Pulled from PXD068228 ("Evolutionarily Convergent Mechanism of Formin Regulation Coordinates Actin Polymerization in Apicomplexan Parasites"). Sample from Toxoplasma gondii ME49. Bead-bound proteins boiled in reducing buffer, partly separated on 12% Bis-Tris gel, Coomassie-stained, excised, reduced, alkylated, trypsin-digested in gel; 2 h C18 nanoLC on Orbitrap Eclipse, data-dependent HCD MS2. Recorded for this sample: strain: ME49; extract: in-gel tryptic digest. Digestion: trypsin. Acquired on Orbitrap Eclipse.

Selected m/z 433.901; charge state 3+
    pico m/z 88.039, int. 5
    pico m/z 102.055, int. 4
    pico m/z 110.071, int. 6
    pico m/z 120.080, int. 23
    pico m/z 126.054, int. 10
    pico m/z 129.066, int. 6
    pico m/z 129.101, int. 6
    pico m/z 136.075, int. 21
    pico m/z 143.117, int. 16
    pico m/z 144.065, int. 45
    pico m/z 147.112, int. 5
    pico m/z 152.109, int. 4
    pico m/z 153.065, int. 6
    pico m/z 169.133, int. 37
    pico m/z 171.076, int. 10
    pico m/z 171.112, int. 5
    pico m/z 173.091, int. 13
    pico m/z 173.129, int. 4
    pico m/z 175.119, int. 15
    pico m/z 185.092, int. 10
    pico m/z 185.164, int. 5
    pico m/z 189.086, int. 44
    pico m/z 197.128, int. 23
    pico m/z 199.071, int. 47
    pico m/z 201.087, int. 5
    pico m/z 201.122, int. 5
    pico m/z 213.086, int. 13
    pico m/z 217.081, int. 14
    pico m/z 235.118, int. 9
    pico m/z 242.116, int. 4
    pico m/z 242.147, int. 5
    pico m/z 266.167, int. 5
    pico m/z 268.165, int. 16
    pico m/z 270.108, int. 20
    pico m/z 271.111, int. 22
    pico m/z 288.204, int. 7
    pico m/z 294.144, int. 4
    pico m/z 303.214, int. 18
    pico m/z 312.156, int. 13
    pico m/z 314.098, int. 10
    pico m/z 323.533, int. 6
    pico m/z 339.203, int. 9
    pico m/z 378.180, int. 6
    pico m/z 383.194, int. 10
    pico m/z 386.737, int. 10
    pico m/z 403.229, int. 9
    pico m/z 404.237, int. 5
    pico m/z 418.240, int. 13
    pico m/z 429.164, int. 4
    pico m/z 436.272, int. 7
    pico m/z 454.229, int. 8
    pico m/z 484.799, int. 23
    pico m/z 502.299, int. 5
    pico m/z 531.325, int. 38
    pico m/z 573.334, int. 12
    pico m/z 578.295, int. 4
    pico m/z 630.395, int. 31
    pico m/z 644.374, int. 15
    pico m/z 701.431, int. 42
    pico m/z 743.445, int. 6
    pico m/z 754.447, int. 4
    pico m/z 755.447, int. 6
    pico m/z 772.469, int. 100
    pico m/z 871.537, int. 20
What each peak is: {"88.04": "a1", "129.10": "y1-H2O", "143.12": "internal VA-CO", "147.11": "y1", "152.11": "y2++", "169.13": "internal PV-CO", "171.11": "internal VA", "185.09": "internal DP-CO", "189.09": "a2", "197.13": "internal PV", "199.07": "b2-H2O", "213.09": "internal DP", "217.08": "b2", "266.17": "y4++", "268.17": "internal PVA", "303.21": "y2", "312.16": "internal DPV", "314.10": "b3-H2O", "323.53": "y9+++", "339.20": "internal PVAA", "383.19": "internal DPVA", "386.74": "y7++", "418.24": "y3", "429.16": "b4", "436.27": "y8++", "484.80": "y9++", "531.33": "y4", "630.40": "y5", "701.43": "y6", "755.45": "y7-NH3", "772.47": "y7", "871.54": "y8"}
Peptide: DTDPVAAVLDRK (secure)
Formula: C55H94N16O20 | Calculated monoisotopic mass: 1298.6830 Da | Intensity explained: 66% | Bonds covered: 10 of 11 | Order not shown by the fragments: D1-T2